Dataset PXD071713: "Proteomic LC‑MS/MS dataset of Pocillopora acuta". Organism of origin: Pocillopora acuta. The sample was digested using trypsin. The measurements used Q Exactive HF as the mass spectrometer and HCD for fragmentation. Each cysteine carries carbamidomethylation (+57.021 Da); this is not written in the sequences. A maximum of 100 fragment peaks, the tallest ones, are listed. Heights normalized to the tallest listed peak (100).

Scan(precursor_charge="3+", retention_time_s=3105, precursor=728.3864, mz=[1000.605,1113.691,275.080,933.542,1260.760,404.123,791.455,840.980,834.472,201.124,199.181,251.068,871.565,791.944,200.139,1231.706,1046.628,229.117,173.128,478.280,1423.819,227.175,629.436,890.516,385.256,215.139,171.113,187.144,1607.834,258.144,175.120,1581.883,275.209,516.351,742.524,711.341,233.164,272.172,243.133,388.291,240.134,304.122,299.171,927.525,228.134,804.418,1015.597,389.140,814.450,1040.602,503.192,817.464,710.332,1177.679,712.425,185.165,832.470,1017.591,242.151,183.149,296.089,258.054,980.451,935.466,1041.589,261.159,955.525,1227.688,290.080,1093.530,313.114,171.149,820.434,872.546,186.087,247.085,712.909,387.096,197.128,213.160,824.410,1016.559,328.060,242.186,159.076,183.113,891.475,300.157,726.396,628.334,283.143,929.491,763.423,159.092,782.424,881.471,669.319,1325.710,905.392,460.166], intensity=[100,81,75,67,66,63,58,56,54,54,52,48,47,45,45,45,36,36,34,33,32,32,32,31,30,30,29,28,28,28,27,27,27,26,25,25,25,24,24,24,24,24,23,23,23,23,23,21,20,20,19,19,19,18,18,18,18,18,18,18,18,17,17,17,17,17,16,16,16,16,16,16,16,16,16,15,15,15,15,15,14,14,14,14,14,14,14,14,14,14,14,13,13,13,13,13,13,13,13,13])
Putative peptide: NCEVVGTYFLEELLQLKK
Match probability: 99%
Modifications: only the fixed ones | Molecular formula: C99H159N23O30S | Calculated mass: 2182.1344 Da | Precursor mass error: +1.4 ppm | Backbone bonds with an ion: 14 of 17 | Order not shown by the fragments: N1-C2, G6-T7
Ions assigned:
240.134,int. VGT-H2O
247.085,a2
258.054,b2-NH3
258.144,int. VGT
275.080,b2
275.209,y2
387.096,b3-NH3
388.291,y3
404.123,b3
503.192,b4
516.351,y4
629.436,y5
742.524,y6
791.455,y13²⁺
832.470,y14-NH3²⁺
840.980,y14²⁺
871.565,y7
890.516,y15²⁺
905.392,b8-H2O
1000.605,y8
1113.691,y9
1260.760,y10
1423.819,y11
1581.883,y13